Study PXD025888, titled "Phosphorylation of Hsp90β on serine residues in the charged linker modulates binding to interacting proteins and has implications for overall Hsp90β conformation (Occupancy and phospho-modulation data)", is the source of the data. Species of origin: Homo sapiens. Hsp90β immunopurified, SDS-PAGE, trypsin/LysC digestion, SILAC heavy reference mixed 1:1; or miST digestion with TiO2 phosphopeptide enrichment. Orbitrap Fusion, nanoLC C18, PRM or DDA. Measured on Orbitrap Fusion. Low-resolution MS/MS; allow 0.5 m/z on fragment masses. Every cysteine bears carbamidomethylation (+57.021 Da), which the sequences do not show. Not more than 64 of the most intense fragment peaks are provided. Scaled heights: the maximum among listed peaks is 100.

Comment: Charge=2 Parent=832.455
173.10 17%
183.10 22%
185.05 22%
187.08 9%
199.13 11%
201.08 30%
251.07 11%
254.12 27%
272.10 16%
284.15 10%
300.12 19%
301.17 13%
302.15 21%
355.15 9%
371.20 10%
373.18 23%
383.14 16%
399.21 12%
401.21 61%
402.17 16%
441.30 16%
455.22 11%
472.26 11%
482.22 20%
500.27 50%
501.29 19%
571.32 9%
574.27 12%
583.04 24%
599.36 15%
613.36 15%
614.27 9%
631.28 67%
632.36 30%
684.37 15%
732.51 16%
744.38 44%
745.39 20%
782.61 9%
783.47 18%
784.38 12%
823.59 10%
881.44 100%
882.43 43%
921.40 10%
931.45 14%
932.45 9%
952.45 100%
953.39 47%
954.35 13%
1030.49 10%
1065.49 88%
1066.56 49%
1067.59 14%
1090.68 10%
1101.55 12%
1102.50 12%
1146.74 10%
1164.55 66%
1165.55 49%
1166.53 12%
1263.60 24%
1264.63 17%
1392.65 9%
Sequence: VTAEVVLAHLGGGSTSR(+10) (prob. 99%)
Mods: a heavy SILAC label on R17 | Formula: C64[13C]6H120N18[15N]4O24 | Backbone bonds with an ion: 11 of 16 | Taxon: Homo sapiens | Measured neutral mass: 1662.895 Da | Residues whose order the peaks leave open: V1-T2, A3-E4, G12-S14, T15-S16
Annotated peaks:
173.10 17% (a2)
183.10 22% (b2-H2O)
185.05 22% (y1)
187.08 9% (?)
199.13 11% (?)
201.08 30% (b2)
251.07 11% (?)
254.12 27% (b3-H2O or y2-H2O)
272.10 16% (y2 or b3)
284.15 10% (?)
300.12 19% (?)
301.17 13% (?)
302.15 21% (?)
355.15 9% (y3-H2O)
371.20 10% (?)
373.18 23% (y3)
383.14 16% (b4-H2O)
399.21 12% (?)
401.21 61% (b4)
402.17 16% (b4+i)
441.30 16% (y9²⁺)
455.22 11% (?)
472.26 11% (a5)
482.22 20% (b5-H2O)
500.27 50% (b5)
501.29 19% (b5+i)
571.32 9% (a6)
574.27 12% (y6)
583.04 24% (y12²⁺)
599.36 15% (b6)
613.36 15% (y7-H2O)
614.27 9% (?)
631.28 67% (y7)
632.36 30% (?)
684.37 15% (a7)
732.51 16% (y15²⁺)
744.38 44% (y8)
745.39 20% (y8+i)
782.61 9% (?)
783.47 18% (b8)
784.38 12% (?)
823.59 10% (parent-H2O²⁺)
881.44 100% (y9)
882.43 43% (y9+i)
921.40 10% (?)
931.45 14% (?)
932.45 9% (?)
952.45 100% (y10)
953.39 47% (y10+i)
954.35 13% (?)
1030.49 10% (?)
1065.49 88% (y11)
1066.56 49% (y11+i)
1067.59 14% (?)
1090.68 10% (b11)
1101.55 12% (?)
1102.50 12% (?)
1146.74 10% (?)
1164.55 66% (y12)
1165.55 49% (y12+i)
1166.53 12% (?)
1263.60 24% (y13)
1264.63 17% (y13+i)
1392.65 9% (y14 or b15)